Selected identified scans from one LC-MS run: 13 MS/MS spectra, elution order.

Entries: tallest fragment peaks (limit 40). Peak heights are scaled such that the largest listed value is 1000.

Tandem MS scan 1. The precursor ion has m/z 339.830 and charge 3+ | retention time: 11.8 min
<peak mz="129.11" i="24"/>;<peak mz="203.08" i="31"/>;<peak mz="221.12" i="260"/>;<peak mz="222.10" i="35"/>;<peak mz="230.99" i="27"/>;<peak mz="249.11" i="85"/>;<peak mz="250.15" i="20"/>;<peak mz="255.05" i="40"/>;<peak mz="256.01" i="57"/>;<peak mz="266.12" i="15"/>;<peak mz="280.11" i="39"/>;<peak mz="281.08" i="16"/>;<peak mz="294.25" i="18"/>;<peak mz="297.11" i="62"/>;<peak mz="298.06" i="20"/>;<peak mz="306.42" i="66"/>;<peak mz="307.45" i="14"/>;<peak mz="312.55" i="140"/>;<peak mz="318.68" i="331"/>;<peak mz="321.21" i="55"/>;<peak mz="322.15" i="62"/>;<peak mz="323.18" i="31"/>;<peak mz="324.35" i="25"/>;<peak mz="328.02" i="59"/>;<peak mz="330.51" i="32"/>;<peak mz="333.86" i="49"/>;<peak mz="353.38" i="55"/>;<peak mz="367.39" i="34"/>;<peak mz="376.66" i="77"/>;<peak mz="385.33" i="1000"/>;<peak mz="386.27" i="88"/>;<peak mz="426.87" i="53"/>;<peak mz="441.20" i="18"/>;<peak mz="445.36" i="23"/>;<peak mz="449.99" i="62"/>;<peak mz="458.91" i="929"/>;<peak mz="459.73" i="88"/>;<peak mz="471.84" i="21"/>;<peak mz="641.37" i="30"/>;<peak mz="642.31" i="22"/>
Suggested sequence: TFKEAM[Oxidation]M[Oxidation]K, 0.95
Peak assignments: 129.11 y1-18; 221.12 a2 or y3(2+); 249.11 b2; 312.55 y5-18(2+) or y5-17(2+); 321.21 y5(2+); 385.33 y6(2+); 441.20 y3; 458.91 y7(2+); 641.37 y5

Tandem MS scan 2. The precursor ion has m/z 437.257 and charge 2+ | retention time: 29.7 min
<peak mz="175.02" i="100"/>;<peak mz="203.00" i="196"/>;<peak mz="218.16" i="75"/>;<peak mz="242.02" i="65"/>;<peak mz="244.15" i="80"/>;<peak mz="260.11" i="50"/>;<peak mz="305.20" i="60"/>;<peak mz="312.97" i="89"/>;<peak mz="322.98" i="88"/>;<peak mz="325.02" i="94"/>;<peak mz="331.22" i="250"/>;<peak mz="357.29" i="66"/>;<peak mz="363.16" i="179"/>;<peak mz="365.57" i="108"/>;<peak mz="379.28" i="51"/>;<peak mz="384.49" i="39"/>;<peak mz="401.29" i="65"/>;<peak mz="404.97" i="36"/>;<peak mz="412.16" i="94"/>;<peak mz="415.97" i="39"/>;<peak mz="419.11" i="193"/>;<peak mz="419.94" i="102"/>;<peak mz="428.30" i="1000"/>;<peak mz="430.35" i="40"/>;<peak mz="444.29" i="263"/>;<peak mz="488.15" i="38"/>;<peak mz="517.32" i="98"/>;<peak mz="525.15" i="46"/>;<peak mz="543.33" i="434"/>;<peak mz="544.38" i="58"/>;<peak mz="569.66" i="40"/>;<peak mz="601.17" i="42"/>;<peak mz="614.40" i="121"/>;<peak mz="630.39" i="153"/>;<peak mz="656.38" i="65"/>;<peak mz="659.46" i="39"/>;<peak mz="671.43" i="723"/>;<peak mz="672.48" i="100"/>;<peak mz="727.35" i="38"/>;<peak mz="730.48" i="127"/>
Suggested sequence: DSGAVILAK, 0.99
Peak assignments: 175.02 a2; 203.00 b2; 218.16 y2; 242.02 b3-18; 260.11 b3; 331.22 y3; 412.16 b5-18; 428.30 prec-18(2+); 444.29 y4; 543.33 y5; 544.38 y5 13C; 614.40 y6; 656.38 b7; 671.43 y7; 672.48 y7 13C; 727.35 b8

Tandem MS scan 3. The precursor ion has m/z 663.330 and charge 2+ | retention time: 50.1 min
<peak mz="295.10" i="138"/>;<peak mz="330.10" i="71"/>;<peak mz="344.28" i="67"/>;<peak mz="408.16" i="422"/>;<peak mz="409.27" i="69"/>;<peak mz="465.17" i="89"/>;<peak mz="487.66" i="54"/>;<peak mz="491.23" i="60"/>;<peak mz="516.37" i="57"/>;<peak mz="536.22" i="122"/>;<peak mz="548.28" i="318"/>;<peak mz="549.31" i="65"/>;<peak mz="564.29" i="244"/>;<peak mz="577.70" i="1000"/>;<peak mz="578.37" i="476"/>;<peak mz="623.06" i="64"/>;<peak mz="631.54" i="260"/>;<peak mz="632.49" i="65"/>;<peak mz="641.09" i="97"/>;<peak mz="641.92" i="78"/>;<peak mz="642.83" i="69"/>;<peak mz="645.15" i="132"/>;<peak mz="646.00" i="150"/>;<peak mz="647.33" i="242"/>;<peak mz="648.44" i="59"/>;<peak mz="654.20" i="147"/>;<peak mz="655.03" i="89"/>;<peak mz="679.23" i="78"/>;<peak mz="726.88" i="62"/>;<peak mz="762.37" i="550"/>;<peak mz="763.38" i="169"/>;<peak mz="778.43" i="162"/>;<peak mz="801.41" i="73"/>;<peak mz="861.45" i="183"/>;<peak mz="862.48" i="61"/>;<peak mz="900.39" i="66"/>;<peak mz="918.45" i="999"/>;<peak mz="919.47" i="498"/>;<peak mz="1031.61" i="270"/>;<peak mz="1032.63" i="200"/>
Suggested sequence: M[Oxidation]FLGVDVGTGGTR, 0.99
Peak assignments: 295.10 b2; 408.16 b3; 409.27 b3 13C; 465.17 b4; 491.23 y5; 516.37 y11(2+); 536.22 a5; 548.28 y6; 549.31 y6 13C; 564.29 b5; 647.33 y7; 648.44 y7 13C; 654.20 prec-18(2+); 679.23 b6; 762.37 y8; 763.38 y8 13C; 778.43 b7; 861.45 y9; 862.48 y9 13C; 900.39 y10-18; 918.45 y10; 919.47 y10 13C; 1031.61 y11; 1032.63 y11 13C

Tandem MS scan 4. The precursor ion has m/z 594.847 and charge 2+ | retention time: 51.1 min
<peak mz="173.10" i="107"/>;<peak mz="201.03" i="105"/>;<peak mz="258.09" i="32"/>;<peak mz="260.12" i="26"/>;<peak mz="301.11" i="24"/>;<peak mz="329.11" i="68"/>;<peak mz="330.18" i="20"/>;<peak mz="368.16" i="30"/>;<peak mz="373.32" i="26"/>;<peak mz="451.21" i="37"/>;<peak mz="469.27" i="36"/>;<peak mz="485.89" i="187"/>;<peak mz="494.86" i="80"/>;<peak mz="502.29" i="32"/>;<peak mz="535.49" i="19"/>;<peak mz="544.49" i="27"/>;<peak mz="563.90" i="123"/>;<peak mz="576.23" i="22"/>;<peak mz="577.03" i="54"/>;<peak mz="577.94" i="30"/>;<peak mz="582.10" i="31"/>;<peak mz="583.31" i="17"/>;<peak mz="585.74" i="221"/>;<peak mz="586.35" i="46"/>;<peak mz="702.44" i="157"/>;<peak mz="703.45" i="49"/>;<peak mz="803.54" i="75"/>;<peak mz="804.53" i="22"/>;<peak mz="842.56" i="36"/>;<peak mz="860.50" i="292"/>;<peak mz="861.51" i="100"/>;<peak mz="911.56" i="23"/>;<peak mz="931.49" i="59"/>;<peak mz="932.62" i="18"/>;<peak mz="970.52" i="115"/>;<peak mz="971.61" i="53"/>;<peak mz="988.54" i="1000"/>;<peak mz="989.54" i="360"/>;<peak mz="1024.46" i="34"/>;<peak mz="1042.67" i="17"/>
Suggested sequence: TVGAGTISEIIK, 0.99
Peak assignments: 173.10 a2; 201.03 b2; 258.09 b3; 260.12 y2; 301.11 a4; 329.11 b4; 368.16 b5-18; 373.32 y3; 469.27 b6-18; 485.89 y10-18(2+); 494.86 y10(2+); 502.29 y4; 544.49 y11(2+); 585.74 prec-18(2+); 702.44 y6; 703.45 y6 13C; 803.54 y7; 804.53 y7 13C; 842.56 y8-18; 860.50 y8; 861.51 y8 13C; 911.56 b10-18; 931.49 y9; 932.62 y9 13C; 970.52 y10-18; 971.61 y10-18 13C; 988.54 y10; 989.54 y10 13C; 1024.46 b11-18; 1042.67 b11

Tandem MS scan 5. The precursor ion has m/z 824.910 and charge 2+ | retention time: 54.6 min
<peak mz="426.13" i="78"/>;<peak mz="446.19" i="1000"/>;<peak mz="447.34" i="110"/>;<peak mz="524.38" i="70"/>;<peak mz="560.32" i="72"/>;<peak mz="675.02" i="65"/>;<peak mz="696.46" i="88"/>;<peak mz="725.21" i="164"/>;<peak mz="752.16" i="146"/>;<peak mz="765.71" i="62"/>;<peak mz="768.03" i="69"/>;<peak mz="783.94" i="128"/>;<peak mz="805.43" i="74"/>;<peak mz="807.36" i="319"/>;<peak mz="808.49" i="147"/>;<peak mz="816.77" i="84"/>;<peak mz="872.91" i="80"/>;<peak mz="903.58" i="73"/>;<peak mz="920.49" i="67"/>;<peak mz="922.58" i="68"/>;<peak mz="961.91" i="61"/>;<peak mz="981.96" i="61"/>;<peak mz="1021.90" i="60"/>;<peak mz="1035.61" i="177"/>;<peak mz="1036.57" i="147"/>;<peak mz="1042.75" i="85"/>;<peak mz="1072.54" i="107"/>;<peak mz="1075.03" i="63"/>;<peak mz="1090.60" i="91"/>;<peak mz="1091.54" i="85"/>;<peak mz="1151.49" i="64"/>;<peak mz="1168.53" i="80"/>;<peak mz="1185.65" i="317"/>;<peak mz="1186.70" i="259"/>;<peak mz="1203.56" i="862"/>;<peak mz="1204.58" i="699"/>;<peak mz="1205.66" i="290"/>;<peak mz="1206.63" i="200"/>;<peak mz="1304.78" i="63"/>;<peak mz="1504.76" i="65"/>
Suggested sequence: SGLSVGLDDM[Oxidation]VIPDSK, 0.99
Peak assignments: 426.13 b5-18; 446.19 y4; 447.34 y4 13C; 696.46 y13(2+); 805.43 y7; 816.77 prec-17(2+); 903.58 y8-17; 920.49 y8; 1035.61 y9; 1036.57 y9 13C; 1072.54 b11-18; 1090.60 b11; 1185.65 b12-18; 1186.70 b12-18 13C; 1203.56 b12; 1204.58 b12 13C; 1304.78 y12; 1504.76 y14

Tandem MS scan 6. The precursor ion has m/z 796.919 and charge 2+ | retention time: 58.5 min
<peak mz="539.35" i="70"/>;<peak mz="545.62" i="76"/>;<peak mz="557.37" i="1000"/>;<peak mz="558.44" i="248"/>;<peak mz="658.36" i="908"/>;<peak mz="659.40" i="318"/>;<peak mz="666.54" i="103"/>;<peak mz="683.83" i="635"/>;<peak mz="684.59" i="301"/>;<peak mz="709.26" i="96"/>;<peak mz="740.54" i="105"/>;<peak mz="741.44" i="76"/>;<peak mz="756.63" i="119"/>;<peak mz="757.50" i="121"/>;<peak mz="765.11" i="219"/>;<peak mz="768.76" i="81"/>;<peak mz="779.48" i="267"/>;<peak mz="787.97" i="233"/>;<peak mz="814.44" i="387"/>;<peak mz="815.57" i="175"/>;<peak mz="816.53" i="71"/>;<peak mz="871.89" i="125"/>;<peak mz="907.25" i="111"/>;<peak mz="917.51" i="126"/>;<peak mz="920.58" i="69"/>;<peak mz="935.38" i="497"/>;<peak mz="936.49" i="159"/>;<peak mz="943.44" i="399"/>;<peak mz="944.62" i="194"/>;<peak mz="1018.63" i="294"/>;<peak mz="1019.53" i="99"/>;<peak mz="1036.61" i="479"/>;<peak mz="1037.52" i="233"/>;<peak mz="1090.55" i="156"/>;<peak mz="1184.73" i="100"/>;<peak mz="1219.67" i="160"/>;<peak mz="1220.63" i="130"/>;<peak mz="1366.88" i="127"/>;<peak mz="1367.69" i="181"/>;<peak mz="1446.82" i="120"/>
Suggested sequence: ILFEM[Oxidation]EGVTPELAK, 0.99
Peak assignments: 539.35 y5-18; 545.62 y10(2+); 557.37 y5; 558.44 y5 13C; 658.36 y6; 659.40 y6 13C; 683.83 y12(2+); 740.54 y13(2+) or y7-17; 757.50 y7; 779.48 b6; 787.97 prec-18(2+); 814.44 y8; 815.57 y8 13C; 917.51 b8-18; 935.38 b8; 936.49 b8 13C; 943.44 y9; 944.62 y9 13C; 1018.63 b9-18; 1019.53 b9-18 13C; 1036.61 b9; 1037.52 b9 13C; 1090.55 y10; 1219.67 y11; 1220.63 y11 13C; 1366.88 y12; 1446.82 b13

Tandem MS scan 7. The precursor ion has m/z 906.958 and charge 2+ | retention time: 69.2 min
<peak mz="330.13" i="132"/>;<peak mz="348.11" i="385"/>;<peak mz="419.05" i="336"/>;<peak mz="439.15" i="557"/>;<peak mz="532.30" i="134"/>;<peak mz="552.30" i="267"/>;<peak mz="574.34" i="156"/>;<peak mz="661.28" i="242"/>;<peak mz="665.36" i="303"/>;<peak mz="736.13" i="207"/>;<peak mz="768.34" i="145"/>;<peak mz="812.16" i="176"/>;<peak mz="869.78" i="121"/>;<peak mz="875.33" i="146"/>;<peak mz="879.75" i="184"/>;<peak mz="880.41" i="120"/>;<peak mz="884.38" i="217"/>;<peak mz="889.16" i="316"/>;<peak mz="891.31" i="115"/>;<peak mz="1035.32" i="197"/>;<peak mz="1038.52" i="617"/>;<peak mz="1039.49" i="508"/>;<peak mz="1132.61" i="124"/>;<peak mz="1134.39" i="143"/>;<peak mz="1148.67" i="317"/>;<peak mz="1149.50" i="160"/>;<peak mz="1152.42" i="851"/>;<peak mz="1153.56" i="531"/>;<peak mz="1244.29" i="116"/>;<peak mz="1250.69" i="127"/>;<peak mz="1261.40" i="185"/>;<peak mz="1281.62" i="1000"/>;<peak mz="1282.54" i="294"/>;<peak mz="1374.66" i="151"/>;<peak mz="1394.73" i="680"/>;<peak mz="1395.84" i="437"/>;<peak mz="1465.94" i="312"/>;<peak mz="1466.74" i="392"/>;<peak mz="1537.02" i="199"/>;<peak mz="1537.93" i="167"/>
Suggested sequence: M[Oxidation]EAALENPYILIYEK, 0.99
Peak assignments: 330.13 b3-18; 348.11 b3; 419.05 b4; 439.15 y3; 532.30 b5; 552.30 y4; 661.28 b6; 665.36 y5; 1035.32 b9; 1038.52 y8; 1039.49 y8 13C; 1148.67 b10; 1149.50 b10 13C; 1152.42 y9; 1153.56 y9 13C; 1281.62 y10; 1282.54 y10 13C; 1374.66 b12; 1394.73 y11; 1395.84 y11 13C; 1465.94 y12

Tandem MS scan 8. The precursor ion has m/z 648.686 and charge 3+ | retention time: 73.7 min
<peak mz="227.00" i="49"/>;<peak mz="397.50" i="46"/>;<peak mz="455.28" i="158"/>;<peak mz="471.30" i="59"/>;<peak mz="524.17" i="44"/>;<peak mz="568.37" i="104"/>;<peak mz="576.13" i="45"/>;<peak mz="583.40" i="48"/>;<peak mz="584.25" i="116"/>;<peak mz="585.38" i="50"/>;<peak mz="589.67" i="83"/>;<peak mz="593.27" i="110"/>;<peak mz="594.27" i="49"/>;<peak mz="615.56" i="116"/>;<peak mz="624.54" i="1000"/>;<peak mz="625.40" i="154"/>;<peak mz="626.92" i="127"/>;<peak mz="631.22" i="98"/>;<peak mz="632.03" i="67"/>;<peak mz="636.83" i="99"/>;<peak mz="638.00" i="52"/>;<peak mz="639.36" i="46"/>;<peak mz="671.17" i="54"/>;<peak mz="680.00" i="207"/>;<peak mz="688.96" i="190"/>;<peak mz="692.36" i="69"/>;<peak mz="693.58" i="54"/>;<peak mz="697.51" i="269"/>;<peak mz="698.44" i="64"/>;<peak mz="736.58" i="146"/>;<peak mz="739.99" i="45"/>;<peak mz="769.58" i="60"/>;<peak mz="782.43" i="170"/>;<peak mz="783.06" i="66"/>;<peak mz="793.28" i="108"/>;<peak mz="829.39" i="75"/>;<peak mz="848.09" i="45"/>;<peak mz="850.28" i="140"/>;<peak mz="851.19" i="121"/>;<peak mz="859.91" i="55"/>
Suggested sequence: LIDILEPTQQTVDALM[Oxidation]K, 0.99
Peak assignments: 455.28 b4; 568.37 b5; 593.27 y5; 594.27 y5 13C; 624.54 y11(2+); 626.92 b11(2+); 680.00 y12-18(2+); 688.96 y12(2+); 692.36 y6; 697.51 b6; 698.44 b6 13C; 736.58 y13-18(2+); 769.58 b14(2+)

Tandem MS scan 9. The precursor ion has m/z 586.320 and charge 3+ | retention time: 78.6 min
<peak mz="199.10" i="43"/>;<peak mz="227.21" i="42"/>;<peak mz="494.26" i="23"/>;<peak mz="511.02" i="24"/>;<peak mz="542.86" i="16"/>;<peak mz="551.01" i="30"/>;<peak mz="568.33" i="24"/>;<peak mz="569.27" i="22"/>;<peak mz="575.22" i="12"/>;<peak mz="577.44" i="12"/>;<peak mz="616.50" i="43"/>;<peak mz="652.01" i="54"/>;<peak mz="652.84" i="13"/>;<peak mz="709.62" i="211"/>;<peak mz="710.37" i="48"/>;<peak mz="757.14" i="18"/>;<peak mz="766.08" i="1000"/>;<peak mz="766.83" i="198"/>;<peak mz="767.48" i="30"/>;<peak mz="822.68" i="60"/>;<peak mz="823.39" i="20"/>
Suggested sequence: LLLDAMLGDATLFAHR, 0.90
Peak assignments: 199.10 a2; 227.21 b2; 494.26 y9(2+); 511.02 y14(3+); 551.01 y10(2+); 616.50 y11(2+); 652.01 y12(2+); 709.62 y13(2+); 766.08 y14(2+); 822.68 y15(2+)

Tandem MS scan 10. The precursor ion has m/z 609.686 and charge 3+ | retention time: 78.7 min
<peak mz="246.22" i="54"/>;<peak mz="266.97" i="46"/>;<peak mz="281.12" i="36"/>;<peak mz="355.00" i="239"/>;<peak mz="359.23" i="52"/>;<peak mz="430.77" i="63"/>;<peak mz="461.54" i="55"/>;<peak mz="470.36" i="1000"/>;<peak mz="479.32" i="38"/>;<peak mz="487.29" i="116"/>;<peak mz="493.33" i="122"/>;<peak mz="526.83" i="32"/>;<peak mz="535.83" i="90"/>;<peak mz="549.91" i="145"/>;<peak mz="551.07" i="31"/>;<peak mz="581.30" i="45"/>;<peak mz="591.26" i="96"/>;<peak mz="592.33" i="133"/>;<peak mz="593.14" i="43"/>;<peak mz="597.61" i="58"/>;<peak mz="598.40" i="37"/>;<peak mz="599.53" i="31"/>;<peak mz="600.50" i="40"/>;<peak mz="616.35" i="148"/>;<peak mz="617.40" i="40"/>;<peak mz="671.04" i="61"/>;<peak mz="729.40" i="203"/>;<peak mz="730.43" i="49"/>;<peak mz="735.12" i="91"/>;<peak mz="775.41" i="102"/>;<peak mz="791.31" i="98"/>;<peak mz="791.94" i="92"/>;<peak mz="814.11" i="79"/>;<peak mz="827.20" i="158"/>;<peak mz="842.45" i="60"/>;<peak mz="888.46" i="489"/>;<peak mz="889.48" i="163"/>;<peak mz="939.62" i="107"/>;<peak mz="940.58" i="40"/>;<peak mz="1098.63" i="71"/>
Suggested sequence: ISSMKDLLPLLEQIAR, 0.99
Peak assignments: 246.22 y2; 359.23 y3; 470.36 y8(2+); 487.29 y4; 493.33 b9(2+); 526.83 y9(2+); 549.91 b10(2+); 616.35 y5; 617.40 y5 13C; 671.04 b12(2+); 729.40 y6; 730.43 y6 13C; 735.12 b13(2+); 775.41 b7; 791.31 b14(2+); 814.11 y14(2+); 827.20 b15(2+); 842.45 y7; 888.46 b8; 889.48 b8 13C; 939.62 y8; 940.58 y8 13C; 1098.63 b10

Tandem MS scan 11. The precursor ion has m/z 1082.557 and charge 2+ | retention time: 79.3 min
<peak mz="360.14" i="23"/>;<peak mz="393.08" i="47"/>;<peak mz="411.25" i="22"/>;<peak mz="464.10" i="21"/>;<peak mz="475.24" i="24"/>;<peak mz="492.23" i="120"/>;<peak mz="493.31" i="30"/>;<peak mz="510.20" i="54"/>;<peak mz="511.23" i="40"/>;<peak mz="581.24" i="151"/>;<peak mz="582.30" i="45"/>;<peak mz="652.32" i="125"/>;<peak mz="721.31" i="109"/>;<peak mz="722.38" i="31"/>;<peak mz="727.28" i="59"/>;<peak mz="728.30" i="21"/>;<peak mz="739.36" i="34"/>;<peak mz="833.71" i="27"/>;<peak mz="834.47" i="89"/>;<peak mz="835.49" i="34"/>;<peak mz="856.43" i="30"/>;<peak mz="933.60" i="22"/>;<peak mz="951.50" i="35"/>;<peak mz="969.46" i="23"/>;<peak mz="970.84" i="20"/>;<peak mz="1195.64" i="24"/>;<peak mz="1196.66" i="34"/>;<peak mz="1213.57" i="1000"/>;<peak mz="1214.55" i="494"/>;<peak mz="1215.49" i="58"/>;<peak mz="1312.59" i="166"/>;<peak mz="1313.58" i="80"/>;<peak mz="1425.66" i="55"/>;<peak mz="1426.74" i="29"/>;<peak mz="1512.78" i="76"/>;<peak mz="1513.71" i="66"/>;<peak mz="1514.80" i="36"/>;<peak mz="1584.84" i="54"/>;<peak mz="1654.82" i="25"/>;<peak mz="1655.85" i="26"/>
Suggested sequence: [Gln->pyro-Glu]-QLVSVAASLVPFLEHDDANR, 0.99
Peak assignments: 360.14 y3; 393.08 b4-18; 411.25 b4; 475.24 y4; 492.23 b5-18; 510.20 b5; 581.24 b6; 582.30 b6 13C; 652.32 b7; 721.31 b8-18; 727.28 y6; 728.30 y6 13C; 739.36 b8; 834.47 b9-18; 856.43 y7; 933.60 b10-18; 951.50 b10; 969.46 y8; 1195.64 b12; 1213.57 y10; 1214.55 y10 13C; 1312.59 y11; 1313.58 y11 13C; 1425.66 y12; 1426.74 y12 13C; 1512.78 y13; 1513.71 y13 13C; 1654.82 y15; 1655.85 y15 13C

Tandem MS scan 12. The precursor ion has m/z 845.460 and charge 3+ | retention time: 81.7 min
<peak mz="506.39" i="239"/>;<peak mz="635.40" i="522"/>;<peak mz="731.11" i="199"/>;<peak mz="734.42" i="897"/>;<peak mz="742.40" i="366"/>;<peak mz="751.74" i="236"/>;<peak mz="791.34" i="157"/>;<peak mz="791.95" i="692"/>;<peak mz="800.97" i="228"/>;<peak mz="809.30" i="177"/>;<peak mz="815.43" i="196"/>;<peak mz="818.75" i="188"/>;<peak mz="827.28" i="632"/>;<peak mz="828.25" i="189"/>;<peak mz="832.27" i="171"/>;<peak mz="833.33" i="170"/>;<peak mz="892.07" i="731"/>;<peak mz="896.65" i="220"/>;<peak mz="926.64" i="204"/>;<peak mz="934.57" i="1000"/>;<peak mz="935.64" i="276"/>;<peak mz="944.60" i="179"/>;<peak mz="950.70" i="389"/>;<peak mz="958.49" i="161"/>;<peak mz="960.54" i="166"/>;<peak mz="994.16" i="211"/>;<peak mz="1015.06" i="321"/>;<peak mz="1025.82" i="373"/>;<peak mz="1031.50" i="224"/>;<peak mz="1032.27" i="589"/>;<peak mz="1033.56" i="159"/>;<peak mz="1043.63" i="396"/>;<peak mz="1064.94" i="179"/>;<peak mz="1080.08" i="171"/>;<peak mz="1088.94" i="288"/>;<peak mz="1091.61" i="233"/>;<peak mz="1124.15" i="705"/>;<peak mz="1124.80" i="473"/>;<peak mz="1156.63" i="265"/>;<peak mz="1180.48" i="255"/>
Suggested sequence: AGTMLGSGGIVVLDETVSIVEFALR, 0.90
Peak assignments: 506.39 y4; 635.40 y5; 734.42 y6; 742.40 b16-18(2+); 751.74 b16(2+); 791.95 b17-18(2+); 800.97 b17(2+); 892.07 b19-18(2+); 934.57 y8; 935.64 y8 13C; 944.60 b11; 950.70 b20(2+); 1015.06 b21(2+); 1031.50 y20(2+); 1033.56 y9; 1043.63 b12; 1088.94 b22(2+); 1124.15 b23(2+); 1156.63 b13

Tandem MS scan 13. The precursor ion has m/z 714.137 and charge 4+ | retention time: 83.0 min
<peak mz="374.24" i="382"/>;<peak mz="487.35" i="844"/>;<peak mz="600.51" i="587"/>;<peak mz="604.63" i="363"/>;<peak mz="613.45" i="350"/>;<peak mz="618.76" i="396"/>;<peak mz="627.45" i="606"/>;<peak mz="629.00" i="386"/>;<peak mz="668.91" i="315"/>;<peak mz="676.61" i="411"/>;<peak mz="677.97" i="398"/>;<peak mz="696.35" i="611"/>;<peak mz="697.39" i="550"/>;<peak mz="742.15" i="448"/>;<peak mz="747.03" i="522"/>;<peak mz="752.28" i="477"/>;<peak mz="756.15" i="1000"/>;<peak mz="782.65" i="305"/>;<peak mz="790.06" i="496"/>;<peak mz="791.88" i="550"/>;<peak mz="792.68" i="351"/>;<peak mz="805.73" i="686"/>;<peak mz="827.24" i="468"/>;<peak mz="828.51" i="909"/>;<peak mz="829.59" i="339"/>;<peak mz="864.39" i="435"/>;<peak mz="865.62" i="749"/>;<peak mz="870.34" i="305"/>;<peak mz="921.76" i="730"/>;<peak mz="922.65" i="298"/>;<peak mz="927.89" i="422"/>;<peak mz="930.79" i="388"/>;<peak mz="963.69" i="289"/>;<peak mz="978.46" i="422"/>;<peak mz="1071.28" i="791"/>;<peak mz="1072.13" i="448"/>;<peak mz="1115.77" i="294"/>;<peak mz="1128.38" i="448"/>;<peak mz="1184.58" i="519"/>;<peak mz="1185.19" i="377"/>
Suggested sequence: IEGVLHEFQSITGVVEDATDIILNLK, 0.90
Peak assignments: 374.24 y3; 487.35 y4; 600.51 y5; 627.45 b11(2+); 677.97 b12(2+); 756.15 b14(2+); 805.73 b15(2+); 828.51 y7; 829.59 y7 13C; 870.34 b16(2+); 927.89 b17(2+); 1071.28 b20(2+); 1115.77 y10; 1184.58 b22(2+)

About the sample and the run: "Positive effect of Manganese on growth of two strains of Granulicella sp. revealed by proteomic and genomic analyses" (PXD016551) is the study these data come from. The sample is from Granulicella sp. The study tests how manganese, the trace element that best enhanced growth, changes the cytosolic proteome of two Acidobacteria strains (Granulicella sp. 5B5 and WH15) isolated from decaying wood. Cultures grown in PSYL5 medium with MnCl2 or without trace elements were harvested at day 4 in triplicate, and protein lanes were cut into gel slices for LC-MS/MS. Sample conditions: strain: WH15; genome: CP042596; material: cells (cytosolic protein extract); time: day 4 of growth; medium: PSYL5 medium. Proteolysis was carried out with trypsin. The peptide ions were fragmented by CID; the mass spectrometer was LTQ Orbitrap Velos. Fragments were measured at unit resolution, so match them within 0.5 m/z.